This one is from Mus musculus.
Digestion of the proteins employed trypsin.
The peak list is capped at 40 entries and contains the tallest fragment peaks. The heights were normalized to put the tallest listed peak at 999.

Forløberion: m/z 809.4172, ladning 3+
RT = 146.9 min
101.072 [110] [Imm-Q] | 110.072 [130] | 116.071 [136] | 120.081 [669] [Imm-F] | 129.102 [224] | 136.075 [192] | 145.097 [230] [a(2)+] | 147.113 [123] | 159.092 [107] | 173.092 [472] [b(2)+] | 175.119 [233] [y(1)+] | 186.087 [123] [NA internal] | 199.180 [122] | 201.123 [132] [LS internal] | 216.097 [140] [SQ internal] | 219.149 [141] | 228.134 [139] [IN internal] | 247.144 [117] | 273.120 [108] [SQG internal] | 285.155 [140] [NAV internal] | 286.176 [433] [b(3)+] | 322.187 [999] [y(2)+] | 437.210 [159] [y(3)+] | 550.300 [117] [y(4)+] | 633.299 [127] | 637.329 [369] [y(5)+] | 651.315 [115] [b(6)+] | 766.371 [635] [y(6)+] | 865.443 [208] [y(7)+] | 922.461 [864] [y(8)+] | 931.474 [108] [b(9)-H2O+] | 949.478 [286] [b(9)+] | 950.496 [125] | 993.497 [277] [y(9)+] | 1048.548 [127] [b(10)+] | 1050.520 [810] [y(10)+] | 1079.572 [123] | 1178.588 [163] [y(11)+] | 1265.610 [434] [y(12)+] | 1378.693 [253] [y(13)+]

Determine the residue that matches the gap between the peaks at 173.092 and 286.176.
The residue mass of leucine or isoleucine (L/I) is 113.084, which matches the gap of 113.084.

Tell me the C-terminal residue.
R = arginine.

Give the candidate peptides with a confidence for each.
* TAIMSFINAVLSQGAGVESLDFR	99%

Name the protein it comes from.
Disheveled-associated activator of morphogenesis 1 (Daam1, Q8BPM0), residues 279 to 301.

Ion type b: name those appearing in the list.
b2, b3, b6, b9 and b10.

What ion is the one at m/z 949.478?
You are looking at b(9)+ at m/z 949.478, which corresponds to the first 9 residues (TAIMSFINA), charge 1+.

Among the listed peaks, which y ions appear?
y1, y2, y3, y4, y5, y6, y7, y8, y9, y10, y11, y12 and y13.